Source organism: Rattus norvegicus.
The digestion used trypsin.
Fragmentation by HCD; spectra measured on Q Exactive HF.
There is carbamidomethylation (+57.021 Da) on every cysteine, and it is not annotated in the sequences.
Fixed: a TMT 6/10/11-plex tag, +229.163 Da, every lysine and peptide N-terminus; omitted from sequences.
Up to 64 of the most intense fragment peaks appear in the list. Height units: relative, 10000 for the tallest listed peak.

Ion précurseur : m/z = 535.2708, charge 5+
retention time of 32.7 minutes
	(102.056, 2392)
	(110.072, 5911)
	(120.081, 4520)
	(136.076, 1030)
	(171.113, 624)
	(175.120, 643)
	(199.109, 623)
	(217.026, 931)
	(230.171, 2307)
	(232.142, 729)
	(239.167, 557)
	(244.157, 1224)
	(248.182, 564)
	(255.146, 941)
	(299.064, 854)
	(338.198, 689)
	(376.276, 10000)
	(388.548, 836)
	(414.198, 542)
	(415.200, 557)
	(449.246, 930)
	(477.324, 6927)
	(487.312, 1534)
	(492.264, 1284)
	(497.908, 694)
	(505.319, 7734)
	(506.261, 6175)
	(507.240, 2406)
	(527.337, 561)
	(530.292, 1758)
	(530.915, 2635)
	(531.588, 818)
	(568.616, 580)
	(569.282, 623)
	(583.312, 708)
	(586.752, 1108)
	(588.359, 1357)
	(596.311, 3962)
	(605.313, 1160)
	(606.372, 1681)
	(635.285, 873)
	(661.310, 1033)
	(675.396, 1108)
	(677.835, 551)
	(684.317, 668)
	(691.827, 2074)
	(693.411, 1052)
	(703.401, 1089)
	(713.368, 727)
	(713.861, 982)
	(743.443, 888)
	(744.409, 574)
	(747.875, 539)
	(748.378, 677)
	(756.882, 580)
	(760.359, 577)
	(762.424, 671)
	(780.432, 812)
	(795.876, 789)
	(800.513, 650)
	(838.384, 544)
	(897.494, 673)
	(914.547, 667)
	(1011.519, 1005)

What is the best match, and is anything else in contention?
YHHCTDEPLHAIYDSVEK (0.99)

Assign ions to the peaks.
102.056: E immonium, 110.072: H immonium, 136.076: Y immonium, 230.171: intact tag, 244.157: y2-H2O++, 376.276: y1, 414.198: b4++, 487.312: y2-H2O, 505.319: y2, 507.240: b10+++, 530.292: b2, 530.915: b11+++, 568.616: b12+++, 586.752: b7++, 635.285: b8++, 661.310: b14+++, 691.827: b9++, 760.359: b10++, 795.876: b11++

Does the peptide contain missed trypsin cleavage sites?
There are none.

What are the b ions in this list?
b2, b4, b7, b8, b9, b10, b11, b12 and b14.